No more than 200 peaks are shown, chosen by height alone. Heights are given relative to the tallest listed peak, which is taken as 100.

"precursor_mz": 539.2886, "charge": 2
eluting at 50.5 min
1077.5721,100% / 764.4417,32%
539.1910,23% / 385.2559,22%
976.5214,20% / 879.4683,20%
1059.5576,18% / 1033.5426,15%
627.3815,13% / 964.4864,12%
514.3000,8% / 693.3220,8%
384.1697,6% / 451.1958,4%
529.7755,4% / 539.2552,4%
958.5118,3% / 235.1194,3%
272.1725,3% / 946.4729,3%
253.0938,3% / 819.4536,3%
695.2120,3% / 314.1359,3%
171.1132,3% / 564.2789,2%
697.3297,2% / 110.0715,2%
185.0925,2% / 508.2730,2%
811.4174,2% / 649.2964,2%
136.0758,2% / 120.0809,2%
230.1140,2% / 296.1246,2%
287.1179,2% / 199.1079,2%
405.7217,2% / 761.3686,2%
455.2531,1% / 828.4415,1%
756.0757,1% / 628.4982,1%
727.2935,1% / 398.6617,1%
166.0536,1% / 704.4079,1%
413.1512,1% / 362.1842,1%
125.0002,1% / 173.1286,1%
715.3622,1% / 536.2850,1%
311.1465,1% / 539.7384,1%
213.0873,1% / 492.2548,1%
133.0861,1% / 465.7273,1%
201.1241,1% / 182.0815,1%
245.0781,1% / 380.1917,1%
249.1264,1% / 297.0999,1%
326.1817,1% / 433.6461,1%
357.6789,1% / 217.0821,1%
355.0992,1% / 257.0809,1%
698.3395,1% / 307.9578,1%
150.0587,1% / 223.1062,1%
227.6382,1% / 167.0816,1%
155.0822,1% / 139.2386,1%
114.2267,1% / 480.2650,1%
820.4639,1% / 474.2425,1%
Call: TPDHLEPRL 99%
Modifications: none; Elemental formula: C47H76N14O15; Precursor error: +1.1 ppm; Bonds covered: 7 of 8; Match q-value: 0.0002; Protein's organism: Homo sapiens; Observed mass: 1076.563 Da
Fragment assignments: Imm-H 110.0715, a2 171.1132, int(PD-CO) 185.0925, b2 199.1079, int(PD) 213.0873, int(DH) 253.0938, b3-H2O 296.1246, b3 314.1359, int(HLE-H2O) 362.1842, int(HLE) 380.1917, y3 385.2559, b4 451.1958, y4 514.3000, a5 536.2850, b5 564.2789, y5 627.3815, b6 693.3220, y6 764.4417, y7 879.4683, b8 946.4729, y8-H2O 958.5118, y8 976.5214, precursor 1077.5721

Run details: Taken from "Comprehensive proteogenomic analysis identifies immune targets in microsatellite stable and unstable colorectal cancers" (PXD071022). The sample was obtained from Homo sapiens. Sample details: material: primary tumor tissue (rectum); clinical group: rectum adenocarcinoma; extract: HLA class I peptides (W6/32 immunoprecipitation). Digestion: none; peptides measured without protease treatment. Note that the instrument was Orbitrap Ascend.